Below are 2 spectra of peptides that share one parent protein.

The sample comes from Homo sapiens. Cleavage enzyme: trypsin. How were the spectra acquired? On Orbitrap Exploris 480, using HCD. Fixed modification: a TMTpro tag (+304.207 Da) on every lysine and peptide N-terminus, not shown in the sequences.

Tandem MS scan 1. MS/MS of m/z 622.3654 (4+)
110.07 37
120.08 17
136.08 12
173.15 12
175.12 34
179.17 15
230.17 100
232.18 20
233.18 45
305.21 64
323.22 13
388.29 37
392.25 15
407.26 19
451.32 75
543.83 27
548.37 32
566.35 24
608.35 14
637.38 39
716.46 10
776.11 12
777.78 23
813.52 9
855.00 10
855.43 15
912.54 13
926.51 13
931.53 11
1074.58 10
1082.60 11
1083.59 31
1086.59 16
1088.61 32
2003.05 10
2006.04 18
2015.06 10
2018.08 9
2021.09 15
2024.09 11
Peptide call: SKFDEMAKADK
Assignment confidence: almost certain
Peaks accounted for:
immonium F 120.08
cleaved tag 305.21
b1 392.25
y1 451.32
b4^2+ 543.83
y2 566.35
b5^2+ 608.35
y3 637.38

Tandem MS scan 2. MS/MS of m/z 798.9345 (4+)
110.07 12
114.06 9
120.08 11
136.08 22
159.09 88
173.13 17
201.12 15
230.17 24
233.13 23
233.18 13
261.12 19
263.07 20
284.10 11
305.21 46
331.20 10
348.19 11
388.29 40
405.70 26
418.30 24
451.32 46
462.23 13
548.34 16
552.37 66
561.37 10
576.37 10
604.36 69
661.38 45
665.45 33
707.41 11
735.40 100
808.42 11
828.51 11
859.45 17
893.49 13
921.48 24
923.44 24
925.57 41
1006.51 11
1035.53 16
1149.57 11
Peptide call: LGEMWNNLNDSEKQPYITK
Assignment confidence: almost certain
Peaks accounted for:
immonium Y 136.08
immonium W 159.09
internal PY-28 233.13
internal PY 261.12
cleaved tag 305.21
b1 418.30
y1 451.32
y2 552.37
internal KQ 561.37
a3 576.37
b3 604.36
y3 665.45
a4 707.41
b4 735.40
y4 828.51
a5 893.49
b5 921.48
y5 925.57
b6 1035.53
b7 1149.57

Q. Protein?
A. High mobility group protein B3 (HMGB3, O15347).

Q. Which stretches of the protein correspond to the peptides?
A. SKFDEMAKADK (58-68), LGEMWNNLNDSEKQPYITK (127-145).

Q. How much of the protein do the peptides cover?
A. 30 of the 200 residues, or 15%.